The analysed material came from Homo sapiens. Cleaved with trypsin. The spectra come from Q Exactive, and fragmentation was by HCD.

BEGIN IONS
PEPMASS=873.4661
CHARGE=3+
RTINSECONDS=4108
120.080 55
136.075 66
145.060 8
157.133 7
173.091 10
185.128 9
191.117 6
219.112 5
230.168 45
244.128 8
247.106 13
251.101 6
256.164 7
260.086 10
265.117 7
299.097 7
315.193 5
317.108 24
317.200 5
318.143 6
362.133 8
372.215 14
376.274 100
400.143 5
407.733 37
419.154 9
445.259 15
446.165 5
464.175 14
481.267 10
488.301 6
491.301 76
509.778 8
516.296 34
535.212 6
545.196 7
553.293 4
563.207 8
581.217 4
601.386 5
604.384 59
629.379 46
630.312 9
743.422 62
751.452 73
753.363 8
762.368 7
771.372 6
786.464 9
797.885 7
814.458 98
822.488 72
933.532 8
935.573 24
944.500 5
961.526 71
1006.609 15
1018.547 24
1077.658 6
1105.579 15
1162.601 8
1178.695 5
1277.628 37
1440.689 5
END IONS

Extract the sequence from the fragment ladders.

Given a precursor m/z of 873.4661 and a charge of 3+, the neutral mass equals 2617.376 Da.

From the C-terminus, the y series, with water plus one proton (19.018) as its origin:
y1 376.274: +357.256 = K(+229.16)
y2 491.301: +115.027 = D
y3 604.384: +113.083 = L/I
y4 751.452: +147.068 = F
y5 822.488: +71.036 = A
y6 935.573: +113.085 = L/I
y7 1006.609: +71.036 = A
y9 1178.695: +172.086 = a gap that could be A + T
What remains between the final y ion and the whole peptide (MH+)? 1439.69 = an unread stretch

b series, N-terminal residue first, counted from a proton (1.007):
b1 317.200: +316.193 = S with the terminal +229.16
b2 445.259: +128.059 = Q
b3 516.296: +71.037 = A
b4 629.379: +113.083 = L/I
b5 743.422: +114.043 = N
b6 814.458: +71.036 = A
b7 961.526: +147.068 = F
b8 1018.547: +57.021 = G
b9 1105.579: +87.032 = S
b10 1162.601: +57.022 = G
b11 1277.628: +115.027 = D
b12 1440.689: +163.061 = Y

Putting the steps together: [+229.1629]-SQALNAFGSGDY[172.086]ALAFLDK[+229.1629]. This is not a full sequence. L = Leu or Ile.

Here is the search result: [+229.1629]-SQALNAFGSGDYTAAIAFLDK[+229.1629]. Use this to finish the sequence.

172.086: TA, 172.085 by calculation
Whole peptide: calculated 2617.379 Da, measured 2617.376.

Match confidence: very high
Assignments:
120.080 immonium F
136.075 immonium Y
145.060 internal-GS
157.133 internal-AL-CO
173.091 internal-TA
185.128 internal-AL
191.117 internal-AF-CO
219.112 internal-AF
230.168 whole tag
244.128 internal-TAA
247.106 internal-YT-H2O
256.164 internal-AAI
260.086 internal-SGD
265.117 internal-YT
317.108 internal-GSGD
317.200 b1
376.274 y1
445.259 b2
488.301 a3
491.301 y2
516.296 b3
601.386 a4
604.384 y3
629.379 b4
743.422 b5
751.452 y4
786.464 a6
814.458 b6
822.488 y5
933.532 a7
935.573 y6
944.500 b7-NH3
961.526 b7
1006.609 y7
1018.547 b8
1105.579 b9
1162.601 b10
1178.695 y9
1277.628 b11
1440.689 b12